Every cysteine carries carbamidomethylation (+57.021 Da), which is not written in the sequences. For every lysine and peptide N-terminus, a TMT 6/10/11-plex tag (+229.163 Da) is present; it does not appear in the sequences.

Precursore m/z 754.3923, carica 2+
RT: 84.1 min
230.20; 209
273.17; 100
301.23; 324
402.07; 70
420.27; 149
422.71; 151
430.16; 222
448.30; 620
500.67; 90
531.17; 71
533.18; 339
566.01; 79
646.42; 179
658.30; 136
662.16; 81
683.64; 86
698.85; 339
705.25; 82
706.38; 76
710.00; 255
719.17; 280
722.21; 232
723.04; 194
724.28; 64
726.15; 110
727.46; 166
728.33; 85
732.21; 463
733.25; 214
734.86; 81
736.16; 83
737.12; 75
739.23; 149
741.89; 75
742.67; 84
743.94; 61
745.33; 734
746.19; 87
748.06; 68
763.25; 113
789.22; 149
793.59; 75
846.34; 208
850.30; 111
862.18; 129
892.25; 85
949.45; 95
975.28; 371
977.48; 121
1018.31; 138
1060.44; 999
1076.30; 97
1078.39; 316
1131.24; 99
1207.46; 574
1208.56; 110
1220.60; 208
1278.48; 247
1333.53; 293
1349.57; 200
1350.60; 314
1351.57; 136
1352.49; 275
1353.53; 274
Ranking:
  AFPLMGETQER | secure, 99%
Molecular formula: C63[13C]4H107N16[15N]O20S
Theoretical neutral mass: 1506.7704 Da
Error: -0.2 ppm
Matched intensity: 46%
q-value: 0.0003
Species: Mus musculus
Neutral mass: 1506.770 Da
Order taken from the database: P3-L4, T8-E10
Annotation:
y4	533.18
y5 +E	662.16
y6 +G	719.17
y7 +M	850.30
y9 +PL	1060.44
y9++	531.17
y10 +F	1207.46
b1 +A	301.23
b2 +F	448.30
b4 +PL	658.30
b5 +M	789.22
b6 +G	846.34
b7 +E	975.28
b10 +TQE	1333.53
b2-H2O	430.16
a1	273.17
a2	420.27
precursor-H2O++	745.33
y10 isotope	1208.56

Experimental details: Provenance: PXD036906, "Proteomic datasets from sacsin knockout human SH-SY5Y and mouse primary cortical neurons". Species: Mus musculus. Protease for the digest: trypsin. The fragments were produced by CID. MS2 resolution: low (0.5 m/z tolerance).